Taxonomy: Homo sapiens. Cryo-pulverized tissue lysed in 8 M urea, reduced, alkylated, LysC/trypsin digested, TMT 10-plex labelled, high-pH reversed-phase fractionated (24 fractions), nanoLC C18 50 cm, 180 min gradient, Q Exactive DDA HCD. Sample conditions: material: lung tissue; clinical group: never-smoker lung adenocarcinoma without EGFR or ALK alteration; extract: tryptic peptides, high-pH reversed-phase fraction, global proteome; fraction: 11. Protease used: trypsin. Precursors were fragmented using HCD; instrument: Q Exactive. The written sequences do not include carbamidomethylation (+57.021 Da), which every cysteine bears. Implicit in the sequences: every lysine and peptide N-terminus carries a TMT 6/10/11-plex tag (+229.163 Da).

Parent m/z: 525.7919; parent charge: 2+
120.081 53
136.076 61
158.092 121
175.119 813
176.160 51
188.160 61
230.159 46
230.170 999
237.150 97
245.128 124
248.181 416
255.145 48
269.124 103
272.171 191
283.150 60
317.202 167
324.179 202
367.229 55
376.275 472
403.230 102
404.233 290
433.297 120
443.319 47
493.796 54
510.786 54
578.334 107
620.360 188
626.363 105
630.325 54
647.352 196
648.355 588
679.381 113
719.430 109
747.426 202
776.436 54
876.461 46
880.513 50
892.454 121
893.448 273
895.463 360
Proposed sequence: SSPFVER (confidence 95%)
Calculated monoisotopic mass: 1049.5708 Da
Error: -1.5 ppm
Matched intensity: 56%
Bonds covered: 5 of 6
Protein match: Endoplasmin (HSP90B1, P14625)
Location: 551-557
Residues the ladder does not order: P3-F4
Fragment annotation: 120.081 [immonium F]; 158.092 [y1-NH3]; 175.119 [y1]; 230.170 [tag ion]; 317.202 [b1]; 324.179 [y5(2+)]; 403.230 [y3]; 404.233 [b2]; 620.360 [a4]; 630.325 [y5-NH3]; 647.352 [y5]; 648.355 [b4]; 719.430 [a5]; 747.426 [b5]; 876.461 [b6]